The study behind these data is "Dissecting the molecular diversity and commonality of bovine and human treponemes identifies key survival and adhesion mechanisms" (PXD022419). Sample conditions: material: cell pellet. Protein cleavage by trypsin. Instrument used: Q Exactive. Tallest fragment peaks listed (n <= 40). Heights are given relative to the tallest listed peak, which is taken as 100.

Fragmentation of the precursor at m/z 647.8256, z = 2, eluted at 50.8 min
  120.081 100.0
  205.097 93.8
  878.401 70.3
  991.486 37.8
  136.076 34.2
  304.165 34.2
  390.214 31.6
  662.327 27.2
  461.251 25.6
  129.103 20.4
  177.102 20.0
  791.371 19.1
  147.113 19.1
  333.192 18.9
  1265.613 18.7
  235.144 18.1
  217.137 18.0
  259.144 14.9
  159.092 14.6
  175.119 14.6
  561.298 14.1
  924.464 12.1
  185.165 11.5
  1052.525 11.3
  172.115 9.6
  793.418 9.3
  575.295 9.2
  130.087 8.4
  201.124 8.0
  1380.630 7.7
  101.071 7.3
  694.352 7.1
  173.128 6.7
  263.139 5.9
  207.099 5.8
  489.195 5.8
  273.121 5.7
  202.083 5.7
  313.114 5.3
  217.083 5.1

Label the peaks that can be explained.
147.113 → y1+ +K
333.192 → y2+ +W
390.214 → y3+ +G
461.251 → y4+ +A
575.295 → y5+ +N
662.327 → y6+ +S
791.371 → y7+ +E
878.401 → y8+ +S
991.486 → y9+ +L
205.097 → b2+ +FG
304.165 → b3+ +V
129.103 → y1-H2O+
130.087 → y1-NH3+
177.102 → a2+
173.128 → int. LS-CO
201.124 → int. LS
202.083 → int. SN
217.083 → int. SE
273.121 → int. SNA
120.081 → imm. F
159.092 → imm. W

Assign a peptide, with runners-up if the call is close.
FGVLSESNAGWK (99%)

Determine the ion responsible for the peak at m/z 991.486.
m/z 991.486 is assigned as y9+, that is, the last 9 residues (LSESNAGWK), charge 1+.

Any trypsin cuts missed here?
None were missed.

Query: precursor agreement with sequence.
The error is +1.0 ppm relative to the theoretical m/z of 647.8250.

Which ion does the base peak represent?
For m/z 120.081, the assignment is imm. F: the immonium ion of phenylalanine.